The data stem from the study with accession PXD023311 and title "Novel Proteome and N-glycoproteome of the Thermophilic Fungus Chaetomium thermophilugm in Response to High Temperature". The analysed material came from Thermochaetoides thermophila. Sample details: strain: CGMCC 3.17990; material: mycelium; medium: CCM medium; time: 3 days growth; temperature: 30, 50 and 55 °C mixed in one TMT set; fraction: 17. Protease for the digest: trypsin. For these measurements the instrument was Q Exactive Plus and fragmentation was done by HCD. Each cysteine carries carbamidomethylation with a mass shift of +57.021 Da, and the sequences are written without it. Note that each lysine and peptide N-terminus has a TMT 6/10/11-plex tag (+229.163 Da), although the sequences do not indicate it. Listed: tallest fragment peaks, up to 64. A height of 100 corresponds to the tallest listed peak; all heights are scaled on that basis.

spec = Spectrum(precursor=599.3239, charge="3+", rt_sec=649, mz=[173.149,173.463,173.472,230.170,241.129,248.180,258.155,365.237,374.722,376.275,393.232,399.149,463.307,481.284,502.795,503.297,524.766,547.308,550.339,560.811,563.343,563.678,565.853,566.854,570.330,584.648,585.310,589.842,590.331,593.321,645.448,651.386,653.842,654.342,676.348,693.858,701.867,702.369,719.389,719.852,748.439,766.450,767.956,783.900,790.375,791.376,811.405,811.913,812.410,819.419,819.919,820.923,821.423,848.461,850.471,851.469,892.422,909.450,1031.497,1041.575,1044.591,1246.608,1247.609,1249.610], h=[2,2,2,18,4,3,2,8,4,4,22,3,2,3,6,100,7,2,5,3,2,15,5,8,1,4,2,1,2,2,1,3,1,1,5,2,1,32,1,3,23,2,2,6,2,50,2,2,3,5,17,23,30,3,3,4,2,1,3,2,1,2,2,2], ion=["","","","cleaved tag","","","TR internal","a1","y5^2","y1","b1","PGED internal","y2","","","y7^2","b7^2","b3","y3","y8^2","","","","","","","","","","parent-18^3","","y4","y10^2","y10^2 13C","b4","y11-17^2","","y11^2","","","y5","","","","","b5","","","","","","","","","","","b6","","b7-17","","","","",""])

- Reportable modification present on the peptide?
  None to report.

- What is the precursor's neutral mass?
  M = (m/z − 1.00728) × 3 = 1794.950 Da.

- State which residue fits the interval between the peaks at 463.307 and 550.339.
  Measured gap 87.032 versus residue mass 87.032: a match to serine (S).

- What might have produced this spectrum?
  YPGEDTRPTSSK
How sure: confident, 99%

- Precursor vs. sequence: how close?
  Calc. m/z 599.3245, error -1.1 ppm.

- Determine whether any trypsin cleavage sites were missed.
  The peptide contains none.